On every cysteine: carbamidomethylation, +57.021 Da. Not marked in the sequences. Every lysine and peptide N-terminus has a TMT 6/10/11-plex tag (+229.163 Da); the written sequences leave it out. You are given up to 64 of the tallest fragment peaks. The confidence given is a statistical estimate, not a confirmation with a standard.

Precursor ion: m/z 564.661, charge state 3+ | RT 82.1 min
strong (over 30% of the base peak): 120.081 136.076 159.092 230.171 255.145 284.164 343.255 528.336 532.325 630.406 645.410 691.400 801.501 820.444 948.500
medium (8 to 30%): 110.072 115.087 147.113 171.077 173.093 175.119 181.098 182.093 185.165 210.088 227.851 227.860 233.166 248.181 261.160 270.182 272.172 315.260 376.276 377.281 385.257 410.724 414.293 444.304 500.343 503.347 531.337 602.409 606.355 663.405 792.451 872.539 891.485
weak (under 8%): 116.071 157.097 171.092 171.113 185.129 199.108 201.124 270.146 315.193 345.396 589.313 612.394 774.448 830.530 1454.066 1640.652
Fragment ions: y1 +R (175.12), y2 +P (272.17), y3 +L (385.26), y4 +F (532.33), y5 +L (645.41), y7 +GV (801.50), y8 +A (872.54), b1 +I (343.26), b2 +A (414.29), b3 +N (528.34), b4 +Y (691.40), b5 +E (820.44), b6 +A (891.49), b7 +G (948.50), y2-NH3 (255.15), a1 (315.26), a3 (500.34), a4 (663.41), a5 (792.45), int. GV (157.10), int. LF-CO (233.17), int. LF (261.16), int. GVL (270.18), immonium F (120.08), immonium Y (136.08), whole tag (230.17)
Peptide: IANYEAGVLFLPR [0.99]
Molecular formula: C77[13C]4H127N18[15N]O20
Share of listed intensity explained: 65%
Bonds covered: 12 of 12
Taxon: Drosophila melanogaster
Residues the ladder does not order: none

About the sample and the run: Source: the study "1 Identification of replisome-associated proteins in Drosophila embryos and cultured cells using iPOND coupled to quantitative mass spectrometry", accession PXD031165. The sample originates from Drosophila melanogaster. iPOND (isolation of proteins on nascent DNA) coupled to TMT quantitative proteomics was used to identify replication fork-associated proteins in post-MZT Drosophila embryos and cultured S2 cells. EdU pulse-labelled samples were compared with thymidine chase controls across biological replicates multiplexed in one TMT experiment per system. Conditions of this sample: extract: iPOND streptavidin pull-down of EdU-labelled nascent chromatin; multiplexed conditions: EdU pulse and thymidine chase replicates. The peptides result from digestion with trypsin. Tandem mass spectra were obtained by HCD.